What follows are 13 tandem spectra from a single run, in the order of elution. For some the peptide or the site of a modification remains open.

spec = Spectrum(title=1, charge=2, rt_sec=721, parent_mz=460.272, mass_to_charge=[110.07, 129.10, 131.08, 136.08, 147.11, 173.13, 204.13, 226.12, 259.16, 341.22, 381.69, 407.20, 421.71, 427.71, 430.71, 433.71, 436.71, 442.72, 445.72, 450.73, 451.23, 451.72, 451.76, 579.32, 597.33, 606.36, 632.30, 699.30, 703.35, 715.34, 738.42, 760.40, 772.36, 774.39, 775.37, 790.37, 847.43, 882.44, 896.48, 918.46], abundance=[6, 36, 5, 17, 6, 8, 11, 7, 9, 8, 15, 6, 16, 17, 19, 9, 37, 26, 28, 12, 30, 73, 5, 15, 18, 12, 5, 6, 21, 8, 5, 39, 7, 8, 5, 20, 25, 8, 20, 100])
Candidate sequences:
- KGQPPAPPK [90%]
PTMs: none; Bond coverage: 3 of 8
Ions assigned: 129.10 is y1-H2O, 147.11 is y1, 341.22 is y3, 451.76 is p-NH3++, 579.32 is b6, 606.36 is y6

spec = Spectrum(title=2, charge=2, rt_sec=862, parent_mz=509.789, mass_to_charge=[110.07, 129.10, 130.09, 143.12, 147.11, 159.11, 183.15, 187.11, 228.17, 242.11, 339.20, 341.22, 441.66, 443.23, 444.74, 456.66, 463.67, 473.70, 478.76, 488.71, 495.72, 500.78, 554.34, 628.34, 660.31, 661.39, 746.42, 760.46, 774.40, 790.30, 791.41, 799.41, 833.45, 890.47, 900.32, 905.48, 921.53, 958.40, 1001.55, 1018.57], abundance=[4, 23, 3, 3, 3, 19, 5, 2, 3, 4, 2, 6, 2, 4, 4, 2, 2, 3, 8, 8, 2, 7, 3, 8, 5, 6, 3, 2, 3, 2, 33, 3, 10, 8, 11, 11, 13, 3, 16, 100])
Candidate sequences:
- KVYGKSSHL [99%]
PTMs: none; Bond coverage: 4 of 8
Ions assigned: 110.07 is Imm-H, 228.17 is b2, 443.23 is y4, 500.78 is p-H2O++, 628.34 is y6, 791.41 is y7, 890.47 is y8, 1018.57 is p

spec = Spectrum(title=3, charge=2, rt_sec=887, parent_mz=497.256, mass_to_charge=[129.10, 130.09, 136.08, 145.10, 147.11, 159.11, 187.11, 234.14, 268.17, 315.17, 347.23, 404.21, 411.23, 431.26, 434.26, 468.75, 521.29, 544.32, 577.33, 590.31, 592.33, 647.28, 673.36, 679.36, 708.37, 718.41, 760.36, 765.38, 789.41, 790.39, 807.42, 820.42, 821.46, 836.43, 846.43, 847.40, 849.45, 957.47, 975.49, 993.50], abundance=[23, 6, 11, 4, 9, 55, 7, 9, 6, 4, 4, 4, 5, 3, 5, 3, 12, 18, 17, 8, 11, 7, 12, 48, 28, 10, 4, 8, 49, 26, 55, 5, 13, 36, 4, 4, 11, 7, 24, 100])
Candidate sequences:
- GSMKENISK [90%]
PTMs: none; Bond coverage: 7 of 8
Ions assigned: 129.10 is y1-H2O, 130.09 is y1-NH3, 147.11 is y1, 234.14 is y2, 347.23 is y3, 468.75 is y8++, 590.31 is y5, 647.28 is b6, 718.41 is y6, 760.36 is b7, 847.40 is b8, 849.45 is y7, 993.50 is p

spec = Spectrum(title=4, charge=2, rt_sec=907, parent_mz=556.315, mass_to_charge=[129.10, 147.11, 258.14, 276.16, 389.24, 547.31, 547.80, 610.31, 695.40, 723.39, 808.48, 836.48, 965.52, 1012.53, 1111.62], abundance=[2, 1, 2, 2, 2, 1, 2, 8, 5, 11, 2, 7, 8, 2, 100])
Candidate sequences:
- RTTHNIIEK [99%]
PTMs: none; Bond coverage: 4 of 8
Ions assigned: 129.10 is y1-H2O, 147.11 is y1, 258.14 is y2-H2O, 276.16 is y2, 389.24 is y3, 547.31 is p-H2O++, 547.80 is p-NH3++, 610.31 is b5, 695.40 is a6, 723.39 is b6, 808.48 is a7, 836.48 is b7, 965.52 is b8, 1111.62 is p

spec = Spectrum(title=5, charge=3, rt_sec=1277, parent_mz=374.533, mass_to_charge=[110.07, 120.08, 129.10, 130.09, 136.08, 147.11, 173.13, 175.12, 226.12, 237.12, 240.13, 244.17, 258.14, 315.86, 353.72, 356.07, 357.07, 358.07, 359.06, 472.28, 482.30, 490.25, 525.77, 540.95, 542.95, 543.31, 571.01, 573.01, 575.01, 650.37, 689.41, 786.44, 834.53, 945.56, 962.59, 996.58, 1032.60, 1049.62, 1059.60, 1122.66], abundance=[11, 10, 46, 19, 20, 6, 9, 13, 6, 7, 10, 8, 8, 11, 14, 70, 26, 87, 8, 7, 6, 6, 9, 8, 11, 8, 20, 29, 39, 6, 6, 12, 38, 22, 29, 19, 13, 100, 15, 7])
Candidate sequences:
- ATYDKAPVEK [90%]
PTMs: none; Bond coverage: 4 of 9
Ions assigned: 129.10 is y1-H2O, 130.09 is y1-NH3, 136.08 is Imm-Y, 147.11 is y1, 258.14 is y2-H2O, 472.28 is y4, 543.31 is y5, 786.44 is y7

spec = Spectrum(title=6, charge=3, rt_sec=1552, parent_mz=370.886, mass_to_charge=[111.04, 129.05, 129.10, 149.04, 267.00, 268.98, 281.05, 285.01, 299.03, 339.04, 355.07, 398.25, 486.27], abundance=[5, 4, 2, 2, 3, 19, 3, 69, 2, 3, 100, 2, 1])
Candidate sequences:
- RIQINPQNK [90%]
PTMs: none; Bond coverage: 2 of 8
Ions assigned: 129.10 is y1-H2O, 398.25 is b3, 486.27 is y4

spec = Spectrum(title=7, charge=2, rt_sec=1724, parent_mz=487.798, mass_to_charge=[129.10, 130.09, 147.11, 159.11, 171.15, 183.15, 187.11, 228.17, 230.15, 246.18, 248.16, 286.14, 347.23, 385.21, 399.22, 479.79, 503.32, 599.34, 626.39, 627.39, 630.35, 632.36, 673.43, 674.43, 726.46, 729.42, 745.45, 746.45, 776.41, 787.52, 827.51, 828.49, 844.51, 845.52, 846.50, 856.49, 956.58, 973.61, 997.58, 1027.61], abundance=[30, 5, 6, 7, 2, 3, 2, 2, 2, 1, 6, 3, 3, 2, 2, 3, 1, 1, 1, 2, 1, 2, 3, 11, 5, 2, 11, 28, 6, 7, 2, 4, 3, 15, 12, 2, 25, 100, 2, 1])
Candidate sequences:
- KTLESAVVK [90%]
PTMs: none; Bond coverage: 6 of 8
Ions assigned: 129.10 is y1-H2O, 130.09 is y1-NH3, 147.11 is y1, 228.17 is y2-H2O, 230.15 is b2, 246.18 is y2, 503.32 is y5, 630.35 is b6, 632.36 is y6, 729.42 is b7, 745.45 is y7, 828.49 is b8

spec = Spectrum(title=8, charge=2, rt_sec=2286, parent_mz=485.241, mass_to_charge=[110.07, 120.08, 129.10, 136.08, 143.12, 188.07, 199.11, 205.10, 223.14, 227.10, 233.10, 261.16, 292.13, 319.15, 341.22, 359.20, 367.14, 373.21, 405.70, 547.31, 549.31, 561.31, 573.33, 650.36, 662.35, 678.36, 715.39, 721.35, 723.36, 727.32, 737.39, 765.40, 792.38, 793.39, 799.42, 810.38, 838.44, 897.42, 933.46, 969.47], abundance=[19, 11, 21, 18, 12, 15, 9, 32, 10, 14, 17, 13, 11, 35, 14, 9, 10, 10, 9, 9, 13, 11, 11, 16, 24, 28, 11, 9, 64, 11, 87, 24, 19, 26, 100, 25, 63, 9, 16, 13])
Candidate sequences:
- MTSTMTIGK [99%]
PTMs: none; Bond coverage: 3 of 8
Ions assigned: 129.10 is y1-H2O, 205.10 is a2, 233.10 is b2, 292.13 is a3, 549.31 is y5, 737.39 is y7, 838.44 is y8

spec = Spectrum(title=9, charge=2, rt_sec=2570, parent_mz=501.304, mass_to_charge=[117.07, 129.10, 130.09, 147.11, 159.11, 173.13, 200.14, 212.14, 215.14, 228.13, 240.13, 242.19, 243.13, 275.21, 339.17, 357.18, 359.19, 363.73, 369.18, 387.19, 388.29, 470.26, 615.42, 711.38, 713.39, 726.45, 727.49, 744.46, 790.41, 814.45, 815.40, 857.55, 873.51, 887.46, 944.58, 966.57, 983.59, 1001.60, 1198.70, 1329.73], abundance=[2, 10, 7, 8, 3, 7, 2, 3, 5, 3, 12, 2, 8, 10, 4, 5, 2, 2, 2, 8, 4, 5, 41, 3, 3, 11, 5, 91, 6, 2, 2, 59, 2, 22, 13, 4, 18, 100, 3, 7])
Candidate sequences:
- GSIEINIKK [99%]
PTMs: none; Bond coverage: 7 of 8
Ions assigned: 117.07 is a2, 129.10 is y1-H2O, 130.09 is y1-NH3, 147.11 is y1, 200.14 is int. IN-CO, 215.14 is int. IE-CO, 228.13 is int. IN, 240.13 is b3-H2O, 242.19 is int. IK, 243.13 is int. IE, 275.21 is y2, 339.17 is int. EIN-H2O, 357.18 is int. EIN, 359.19 is a4, 363.73 is y6-H2O++, 369.18 is b4-H2O, 387.19 is b4, 388.29 is y3, 470.26 is int. IEIN, 615.42 is y5, 726.45 is y6-H2O, 744.46 is y6, 857.55 is y7, 944.58 is y8, 1001.60 is p

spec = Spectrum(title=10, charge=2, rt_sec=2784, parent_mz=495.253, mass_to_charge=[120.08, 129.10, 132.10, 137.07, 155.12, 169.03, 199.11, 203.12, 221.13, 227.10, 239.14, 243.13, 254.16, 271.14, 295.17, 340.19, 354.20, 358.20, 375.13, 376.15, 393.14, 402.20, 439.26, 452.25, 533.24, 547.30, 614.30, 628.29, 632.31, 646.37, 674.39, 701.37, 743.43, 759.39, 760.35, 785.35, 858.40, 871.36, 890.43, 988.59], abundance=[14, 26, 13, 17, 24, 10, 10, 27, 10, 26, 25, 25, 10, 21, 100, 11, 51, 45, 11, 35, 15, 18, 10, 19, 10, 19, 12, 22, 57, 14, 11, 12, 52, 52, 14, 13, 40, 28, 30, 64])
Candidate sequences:
- VMKDSAPEL [99%]
PTMs: none; Bond coverage: 4 of 8
Ions assigned: 132.10 is y1, 203.12 is a2, 243.13 is y2-H2O, 340.19 is y3-H2O, 358.20 is y3, 402.20 is int. KDSA, 614.30 is b6-H2O, 632.31 is b6, 759.39 is y7, 858.40 is b8, 890.43 is y8

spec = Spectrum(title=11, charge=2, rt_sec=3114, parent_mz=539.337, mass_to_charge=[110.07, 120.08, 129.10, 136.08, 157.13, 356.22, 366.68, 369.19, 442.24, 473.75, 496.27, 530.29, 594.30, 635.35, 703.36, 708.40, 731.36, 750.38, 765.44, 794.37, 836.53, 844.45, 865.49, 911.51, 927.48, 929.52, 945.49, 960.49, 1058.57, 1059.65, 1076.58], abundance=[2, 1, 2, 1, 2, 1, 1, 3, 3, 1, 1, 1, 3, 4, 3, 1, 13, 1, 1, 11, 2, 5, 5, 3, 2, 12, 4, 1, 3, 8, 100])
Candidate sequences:
- QIYSVVLKK [60%]
Ions assigned: 129.10 is y1-H2O, 136.08 is Imm-Y, 836.53 is y7

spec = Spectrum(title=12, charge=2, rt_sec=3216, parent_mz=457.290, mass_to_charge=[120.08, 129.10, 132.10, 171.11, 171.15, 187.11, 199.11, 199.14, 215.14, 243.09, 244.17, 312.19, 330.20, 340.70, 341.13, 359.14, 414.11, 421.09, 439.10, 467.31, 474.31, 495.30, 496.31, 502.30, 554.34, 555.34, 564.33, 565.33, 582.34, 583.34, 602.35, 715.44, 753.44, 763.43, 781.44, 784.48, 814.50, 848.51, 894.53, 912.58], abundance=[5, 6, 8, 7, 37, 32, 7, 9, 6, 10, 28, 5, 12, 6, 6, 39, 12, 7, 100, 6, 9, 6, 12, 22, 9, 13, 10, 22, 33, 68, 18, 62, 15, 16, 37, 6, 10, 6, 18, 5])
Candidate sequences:
- VVLTSGIPK [99%]
PTMs: none; Bond coverage: 4 of 8
Ions assigned: 129.10 is y1-H2O, 171.15 is a2, 199.14 is b2, 244.17 is y2, 602.35 is y6, 715.44 is y7, 814.50 is y8

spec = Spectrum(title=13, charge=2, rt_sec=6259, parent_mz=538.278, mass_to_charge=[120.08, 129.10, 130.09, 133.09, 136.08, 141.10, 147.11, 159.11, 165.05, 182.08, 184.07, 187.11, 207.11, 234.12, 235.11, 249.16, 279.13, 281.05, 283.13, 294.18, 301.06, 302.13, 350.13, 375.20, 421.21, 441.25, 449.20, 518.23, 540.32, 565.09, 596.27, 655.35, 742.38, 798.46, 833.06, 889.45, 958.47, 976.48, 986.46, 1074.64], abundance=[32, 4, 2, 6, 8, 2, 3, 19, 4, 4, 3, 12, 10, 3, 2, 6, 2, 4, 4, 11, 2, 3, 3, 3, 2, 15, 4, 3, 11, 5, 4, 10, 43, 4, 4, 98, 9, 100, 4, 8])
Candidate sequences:
- VSFSDVFFK [99%]
PTMs: none; Bond coverage: 8 of 8
Ions assigned: 120.08 is Imm-F, 129.10 is y1-H2O, 130.09 is y1-NH3, 147.11 is y1, 159.11 is a2, 187.11 is b2, 207.11 is int. SF-CO, 235.11 is int. SF, 294.18 is y2, 302.13 is int. SDV, 350.13 is int. FSD, 421.21 is b4, 441.25 is y3, 449.20 is int. FSDV, 518.23 is b5-H2O, 540.32 is y4, 655.35 is y5, 742.38 is y6, 889.45 is y7, 958.47 is y8-H2O, 976.48 is y8

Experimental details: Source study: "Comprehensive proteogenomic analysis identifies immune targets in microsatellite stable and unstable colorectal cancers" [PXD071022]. The specimen is from Homo sapiens. The analysis was done without digesting the sample with a protease. Instrument | Orbitrap Ascend.